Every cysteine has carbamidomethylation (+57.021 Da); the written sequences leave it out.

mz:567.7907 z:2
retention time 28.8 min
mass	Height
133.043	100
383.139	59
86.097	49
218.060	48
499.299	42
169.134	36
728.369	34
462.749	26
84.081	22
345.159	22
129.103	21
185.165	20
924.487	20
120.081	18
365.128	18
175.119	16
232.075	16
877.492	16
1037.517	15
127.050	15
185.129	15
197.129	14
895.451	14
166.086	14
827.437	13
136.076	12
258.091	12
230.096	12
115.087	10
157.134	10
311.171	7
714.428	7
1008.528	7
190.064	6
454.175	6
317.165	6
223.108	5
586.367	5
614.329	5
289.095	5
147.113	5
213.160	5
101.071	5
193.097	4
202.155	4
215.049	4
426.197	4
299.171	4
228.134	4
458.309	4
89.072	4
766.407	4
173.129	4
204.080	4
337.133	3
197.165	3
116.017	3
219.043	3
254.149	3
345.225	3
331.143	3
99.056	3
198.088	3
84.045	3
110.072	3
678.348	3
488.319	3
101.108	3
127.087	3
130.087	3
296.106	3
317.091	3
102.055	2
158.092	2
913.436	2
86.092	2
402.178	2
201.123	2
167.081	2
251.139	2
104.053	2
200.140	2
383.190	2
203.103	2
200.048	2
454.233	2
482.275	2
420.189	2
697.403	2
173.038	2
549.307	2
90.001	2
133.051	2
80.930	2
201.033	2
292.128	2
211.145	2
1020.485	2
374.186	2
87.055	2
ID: PCYQQLAVR, probability 0.95
Molecular formula: C49H79N15O14S | Monoisotopic mass: 1133.5652 Da | Share of listed intensity explained: 28% | Bond coverage: 7 of 8 | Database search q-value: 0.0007 | Observed mass: 1133.567 Da | Cleavage: one end was not made by the enzyme
Labelled peaks:
133.043 immonium C(cam)
86.097 immonium L/I
175.119 y1
877.492 y7
1037.517 y8
136.076 immonium Y
258.091 b2
230.096 a2
714.428 y6
586.367 y5
101.071 immonium Q
458.309 y4
345.225 y3
84.045 immonium Q-NH3
158.092 y1-NH3
697.403 y6-NH3
1020.485 y8-NH3

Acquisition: Enzyme used for proteolysis: trypsin. Tandem mass spectra were obtained by HCD.